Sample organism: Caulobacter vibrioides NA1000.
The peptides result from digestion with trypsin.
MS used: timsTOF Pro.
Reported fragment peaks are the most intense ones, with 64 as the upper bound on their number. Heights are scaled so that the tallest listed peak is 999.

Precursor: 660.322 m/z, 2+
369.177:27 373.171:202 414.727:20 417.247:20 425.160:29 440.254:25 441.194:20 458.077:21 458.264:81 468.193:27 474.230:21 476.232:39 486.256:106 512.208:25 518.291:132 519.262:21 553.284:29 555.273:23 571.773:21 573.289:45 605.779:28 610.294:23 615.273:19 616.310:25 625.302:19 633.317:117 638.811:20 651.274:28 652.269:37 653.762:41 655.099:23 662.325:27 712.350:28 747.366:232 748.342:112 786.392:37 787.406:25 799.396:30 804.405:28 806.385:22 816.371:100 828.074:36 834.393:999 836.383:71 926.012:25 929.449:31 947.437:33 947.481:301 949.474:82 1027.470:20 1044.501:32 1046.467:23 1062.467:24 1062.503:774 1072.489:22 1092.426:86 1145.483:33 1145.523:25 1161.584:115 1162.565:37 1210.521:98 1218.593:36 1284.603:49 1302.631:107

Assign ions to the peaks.
373.171 b4 | 417.247 y3 | 458.264 a5 | 486.256 b5 | 518.291 y4 | 555.273 b6-H2O | 573.289 b6 | 633.317 y5 | 747.366 y6 | 816.371 y7-H2O | 834.393 y7 | 947.481 y8 | 1044.501 y9-H2O | 1062.503 y9 | 1145.523 b11 | 1161.584 y10 | 1218.593 y11

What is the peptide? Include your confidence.
TGVDISNDTLER [firm, 99%]